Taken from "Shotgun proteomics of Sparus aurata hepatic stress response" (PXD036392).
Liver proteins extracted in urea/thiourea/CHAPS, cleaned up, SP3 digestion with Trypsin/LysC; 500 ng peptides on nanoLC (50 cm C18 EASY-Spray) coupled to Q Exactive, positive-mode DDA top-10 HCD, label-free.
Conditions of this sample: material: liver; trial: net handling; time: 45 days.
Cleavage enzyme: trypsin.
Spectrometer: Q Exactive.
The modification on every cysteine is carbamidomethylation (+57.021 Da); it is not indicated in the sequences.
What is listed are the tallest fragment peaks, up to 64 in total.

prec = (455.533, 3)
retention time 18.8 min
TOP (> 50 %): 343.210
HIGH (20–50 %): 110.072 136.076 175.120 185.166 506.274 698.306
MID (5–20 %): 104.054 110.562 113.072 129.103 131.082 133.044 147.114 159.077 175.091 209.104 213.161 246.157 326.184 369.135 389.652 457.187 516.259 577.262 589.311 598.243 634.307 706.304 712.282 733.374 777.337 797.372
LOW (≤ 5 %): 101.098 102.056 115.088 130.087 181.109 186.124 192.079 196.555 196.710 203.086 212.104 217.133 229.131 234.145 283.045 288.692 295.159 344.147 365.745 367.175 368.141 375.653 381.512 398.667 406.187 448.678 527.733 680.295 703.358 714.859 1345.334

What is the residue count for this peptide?
Residue count: 12.

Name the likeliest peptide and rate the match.
GTAHCANM[+15.9949]YPAR (0.99)

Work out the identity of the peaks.
ion	m/z
y1	175.12
y2	246.16
y3	343.21
y4	506.27
b2	159.08
b4	367.18
b6	598.24
b7	712.28
y2-NH3	229.13
y3-NH3	326.18
y5-CH4SO	589.31
y6-CH4SO	703.36
b3-H2O	212.10
a2	131.08
int AH-CO	181.11
int AH	209.10
int AHC	369.14
imm M	104.05
imm H	110.07
imm C(cam)	133.04
imm Y	136.08

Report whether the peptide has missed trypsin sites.
None present.

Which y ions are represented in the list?
y1, y2, y3 and y4.